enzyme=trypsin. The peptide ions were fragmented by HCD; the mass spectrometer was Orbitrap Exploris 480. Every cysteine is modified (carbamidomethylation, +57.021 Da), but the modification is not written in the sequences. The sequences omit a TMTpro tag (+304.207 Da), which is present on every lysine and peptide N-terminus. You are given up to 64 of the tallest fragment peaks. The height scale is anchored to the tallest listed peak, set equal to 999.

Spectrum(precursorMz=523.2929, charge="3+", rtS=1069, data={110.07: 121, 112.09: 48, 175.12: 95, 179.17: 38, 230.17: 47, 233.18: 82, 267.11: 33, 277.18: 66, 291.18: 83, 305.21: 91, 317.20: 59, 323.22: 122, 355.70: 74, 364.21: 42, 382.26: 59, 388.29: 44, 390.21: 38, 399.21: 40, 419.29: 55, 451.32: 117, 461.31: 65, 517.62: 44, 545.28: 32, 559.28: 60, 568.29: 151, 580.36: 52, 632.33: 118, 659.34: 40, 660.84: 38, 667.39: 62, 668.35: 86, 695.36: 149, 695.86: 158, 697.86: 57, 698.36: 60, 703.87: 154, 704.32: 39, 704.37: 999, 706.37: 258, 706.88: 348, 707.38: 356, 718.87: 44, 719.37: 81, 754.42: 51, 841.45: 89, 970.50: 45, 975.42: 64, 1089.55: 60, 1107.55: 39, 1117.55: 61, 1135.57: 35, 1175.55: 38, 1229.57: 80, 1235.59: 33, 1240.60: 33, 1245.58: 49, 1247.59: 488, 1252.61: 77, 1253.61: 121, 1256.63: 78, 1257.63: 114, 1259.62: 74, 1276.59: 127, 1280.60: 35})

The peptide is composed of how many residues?
Residues: 8.

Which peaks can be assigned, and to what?
y1 +K at 451.32 | y2 +E at 580.36 | y3 +S at 667.39 | y4 +S at 754.42 | y5 +S at 841.45 | y6 +E at 970.50 | y7 +H at 1107.55 | b1 +R at 461.31 | b3 2+ +HE at 364.21 | b7 at 1117.55 | b7 2+ at 559.28 | y7-H2O 2+ at 545.28 | b2-NH3 2+ at 291.18 | b3-NH3 2+ at 355.70 | b4-NH3 2+ at 399.21 | a7 at 1089.55 | prec-NH3 3+ at 517.62 | H immonium at 110.07 | R-NH3 immonium at 112.09 | cleaved tag at 305.21

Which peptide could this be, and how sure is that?
RHESSSEK
Certainty: 99%
Not ruled out: none in contention

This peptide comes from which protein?
Filaggrin (FLG, P20930), residues 151 to 158.